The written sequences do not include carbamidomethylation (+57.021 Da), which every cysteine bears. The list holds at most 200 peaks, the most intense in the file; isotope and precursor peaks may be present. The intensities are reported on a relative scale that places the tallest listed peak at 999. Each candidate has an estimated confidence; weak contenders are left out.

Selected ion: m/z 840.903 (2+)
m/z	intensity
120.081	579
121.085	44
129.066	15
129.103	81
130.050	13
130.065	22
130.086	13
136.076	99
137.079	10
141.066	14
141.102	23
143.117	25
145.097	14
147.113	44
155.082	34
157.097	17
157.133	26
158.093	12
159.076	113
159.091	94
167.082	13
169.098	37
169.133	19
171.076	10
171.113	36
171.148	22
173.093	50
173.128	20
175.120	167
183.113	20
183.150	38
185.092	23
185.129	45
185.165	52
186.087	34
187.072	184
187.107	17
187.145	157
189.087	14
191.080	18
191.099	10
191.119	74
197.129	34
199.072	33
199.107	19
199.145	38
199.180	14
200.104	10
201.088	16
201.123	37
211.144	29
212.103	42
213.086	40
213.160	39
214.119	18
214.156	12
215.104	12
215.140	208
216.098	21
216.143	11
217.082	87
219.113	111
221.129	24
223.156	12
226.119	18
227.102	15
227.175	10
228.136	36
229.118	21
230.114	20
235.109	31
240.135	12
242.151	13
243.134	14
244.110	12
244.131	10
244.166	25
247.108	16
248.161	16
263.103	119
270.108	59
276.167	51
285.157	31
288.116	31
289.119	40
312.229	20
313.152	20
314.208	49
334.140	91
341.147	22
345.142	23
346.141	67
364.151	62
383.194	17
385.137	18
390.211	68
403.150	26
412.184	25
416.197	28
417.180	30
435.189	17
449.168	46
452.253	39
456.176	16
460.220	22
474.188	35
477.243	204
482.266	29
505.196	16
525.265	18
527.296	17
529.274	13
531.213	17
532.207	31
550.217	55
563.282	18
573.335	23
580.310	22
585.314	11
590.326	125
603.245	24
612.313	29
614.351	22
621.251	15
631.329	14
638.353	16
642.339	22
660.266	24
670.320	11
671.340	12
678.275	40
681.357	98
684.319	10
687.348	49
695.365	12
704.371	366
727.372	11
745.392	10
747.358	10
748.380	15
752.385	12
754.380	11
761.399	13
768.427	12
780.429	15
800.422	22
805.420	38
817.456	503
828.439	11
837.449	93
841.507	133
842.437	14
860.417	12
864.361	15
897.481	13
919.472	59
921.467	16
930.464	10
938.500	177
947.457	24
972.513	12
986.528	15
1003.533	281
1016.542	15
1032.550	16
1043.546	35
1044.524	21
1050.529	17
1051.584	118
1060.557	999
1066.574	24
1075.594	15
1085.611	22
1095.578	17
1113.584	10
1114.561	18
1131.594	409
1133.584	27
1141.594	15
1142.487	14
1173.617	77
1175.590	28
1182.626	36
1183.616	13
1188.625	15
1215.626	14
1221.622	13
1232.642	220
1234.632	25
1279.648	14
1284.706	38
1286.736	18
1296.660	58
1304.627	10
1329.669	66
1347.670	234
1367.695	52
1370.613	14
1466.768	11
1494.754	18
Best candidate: DAFDTAGWLNLSNTR - 99%
Mods: none; Calculated mass: 1679.7903 Da; Matched intensity: 60%; Protein match: Phosphodiesterase YaeI (SRIMR7_17860, A0ABY3Z2P6); Position in protein: 157-171; Protein's organism: Streptomyces rimosus; Order taken from the database: D1-A2
Labelled peaks: 1060.557: y9; 120.081: immonium F; 817.456: y7; 1131.594: y10; 704.371: y6; 1003.533: y8; 1347.670: y12; 1232.642: y11; 477.243: y4; 187.072: b2; 175.120: y1; 590.326: y5; 263.103: int. FD; 159.076: a2; 219.113: int. AF; 159.091: immonium W; 334.140: b3; 217.082: int. DT; 191.119: int. AF-CO; 390.211: y3; 346.141: int. FDT-H2O; 1329.669: y12-H2O; 364.151: int. FDT; 550.217: b5; 276.167: y2; 173.093: int. TA; 687.348: y6-NH3; 449.168: b4; 121.085: immonium F isotope; 212.103: int. TAG-H2O; 678.275: b7; 201.123: int. LS; 228.136: int. LN; 155.082: int. TA-H2O; 199.072: int. DT-H2O; 532.207: b5-H2O; 235.109: int. FD-CO; 416.197: int. TAGW; 603.245: b6-H2O; 660.266: b7-H2O; 345.142: int. DTAG; 800.422: y7-NH3; 460.220: y4-NH3; 216.098: int. NT; 183.113: int. LS-H2O; 173.128: int. LS-CO; 230.114: int. TAG; 1114.561: y10-NH3; 435.189: int. AFDT; 527.296: int. WLNL; 864.361: b8; 129.066: int. AG; 621.251: b6; 1215.626: y11-NH3; 145.097: int. TA-CO; 189.087: int. DT-CO; 158.093: y1-NH3; 244.110: int. GW; 1113.584: y10-H2O

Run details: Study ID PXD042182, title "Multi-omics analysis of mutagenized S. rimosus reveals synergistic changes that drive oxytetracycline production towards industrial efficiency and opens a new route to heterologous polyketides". Organism(s): Streptomyces rimosus subsp. rimosus. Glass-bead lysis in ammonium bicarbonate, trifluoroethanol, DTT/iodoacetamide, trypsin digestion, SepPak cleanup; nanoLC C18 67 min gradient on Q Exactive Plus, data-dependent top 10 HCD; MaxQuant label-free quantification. Digest: trypsin. Processing: isotope clusters collapsed and converted to charge 1; other peaks left as measured.